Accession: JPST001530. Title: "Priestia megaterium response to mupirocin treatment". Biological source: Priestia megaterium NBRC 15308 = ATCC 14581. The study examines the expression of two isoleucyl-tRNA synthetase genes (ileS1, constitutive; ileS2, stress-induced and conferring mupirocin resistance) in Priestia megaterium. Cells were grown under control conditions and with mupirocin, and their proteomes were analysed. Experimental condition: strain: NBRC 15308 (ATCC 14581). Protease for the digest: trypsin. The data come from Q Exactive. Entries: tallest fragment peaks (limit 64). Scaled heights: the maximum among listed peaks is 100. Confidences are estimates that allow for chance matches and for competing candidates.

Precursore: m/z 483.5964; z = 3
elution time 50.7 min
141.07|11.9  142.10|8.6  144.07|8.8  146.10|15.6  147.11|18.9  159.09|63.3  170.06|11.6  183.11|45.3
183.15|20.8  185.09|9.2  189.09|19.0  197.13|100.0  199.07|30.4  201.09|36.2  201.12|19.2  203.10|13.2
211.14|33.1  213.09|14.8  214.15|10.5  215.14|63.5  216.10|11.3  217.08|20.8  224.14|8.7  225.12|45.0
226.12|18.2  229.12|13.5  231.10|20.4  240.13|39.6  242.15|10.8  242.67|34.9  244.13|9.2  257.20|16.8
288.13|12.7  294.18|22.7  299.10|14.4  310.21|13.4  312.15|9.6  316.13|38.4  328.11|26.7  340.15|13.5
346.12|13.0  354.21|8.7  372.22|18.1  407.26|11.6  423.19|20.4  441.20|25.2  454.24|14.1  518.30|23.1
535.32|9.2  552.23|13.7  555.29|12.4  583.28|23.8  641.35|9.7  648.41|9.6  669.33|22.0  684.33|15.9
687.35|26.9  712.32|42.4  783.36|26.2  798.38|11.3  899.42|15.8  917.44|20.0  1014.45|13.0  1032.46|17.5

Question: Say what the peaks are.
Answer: {"b(6)-H2O+": 712.32, "b(7)-H2O+": 783.36, "b(5)-H2O+": 583.28, "y(4)-NH3+": 518.30, "y(2)+": 294.18, "a(2)+": 201.12, "y(1)+": 147.11, "b(4)-H2O+": 454.24, "b(2)+": 229.12, "y(3)+": 407.26, "y(5)+": 648.41, "y(4)+": 535.32}

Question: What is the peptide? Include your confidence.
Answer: EVSREEAIQLFK, 99%